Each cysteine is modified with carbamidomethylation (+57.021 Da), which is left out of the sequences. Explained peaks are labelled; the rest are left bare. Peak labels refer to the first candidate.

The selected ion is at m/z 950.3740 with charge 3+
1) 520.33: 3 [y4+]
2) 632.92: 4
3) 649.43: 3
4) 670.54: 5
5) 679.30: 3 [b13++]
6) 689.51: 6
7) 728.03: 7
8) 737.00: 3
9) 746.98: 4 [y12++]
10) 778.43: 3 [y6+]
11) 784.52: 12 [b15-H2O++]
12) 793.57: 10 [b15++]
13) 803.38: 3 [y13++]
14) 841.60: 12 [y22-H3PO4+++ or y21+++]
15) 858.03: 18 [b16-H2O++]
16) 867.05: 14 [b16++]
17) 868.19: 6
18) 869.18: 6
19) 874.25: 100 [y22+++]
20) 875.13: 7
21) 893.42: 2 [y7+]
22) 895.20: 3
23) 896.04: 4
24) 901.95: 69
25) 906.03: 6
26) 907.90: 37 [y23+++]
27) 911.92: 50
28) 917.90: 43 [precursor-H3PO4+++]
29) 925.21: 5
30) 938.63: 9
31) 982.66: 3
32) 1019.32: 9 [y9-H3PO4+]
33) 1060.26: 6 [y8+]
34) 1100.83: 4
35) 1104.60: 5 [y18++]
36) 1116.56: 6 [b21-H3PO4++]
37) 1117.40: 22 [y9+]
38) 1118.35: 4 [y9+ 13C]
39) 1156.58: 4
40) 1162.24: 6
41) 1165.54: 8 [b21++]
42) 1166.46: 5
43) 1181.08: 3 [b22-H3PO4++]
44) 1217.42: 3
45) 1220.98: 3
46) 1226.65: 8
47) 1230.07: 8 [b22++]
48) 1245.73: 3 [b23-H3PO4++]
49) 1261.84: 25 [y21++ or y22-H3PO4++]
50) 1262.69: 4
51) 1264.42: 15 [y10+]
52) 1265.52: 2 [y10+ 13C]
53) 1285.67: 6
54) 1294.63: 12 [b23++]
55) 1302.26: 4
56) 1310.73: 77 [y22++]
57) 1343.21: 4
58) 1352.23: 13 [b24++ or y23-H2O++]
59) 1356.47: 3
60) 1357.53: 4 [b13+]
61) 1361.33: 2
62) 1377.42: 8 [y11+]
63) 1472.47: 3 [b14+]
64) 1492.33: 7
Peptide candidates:
- GATPAEDDEDKDIDLFGS[Phospho]DEEEEDK [99%]
Modified residues: phosphorylation on S18 | Precursor mass error: +1.1 ppm | Bonds covered: 14 of 24 | Organism: Mus musculus

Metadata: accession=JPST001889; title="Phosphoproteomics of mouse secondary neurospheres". organism=Mus musculus. Conditions of this sample: material: secondary neurospheres (neural stem cells). Enzymatic digestion was performed using trypsin. The experiment used LTQ Orbitrap as its mass spectrometer. Low-resolution MS/MS; allow 0.5 m/z on fragment masses.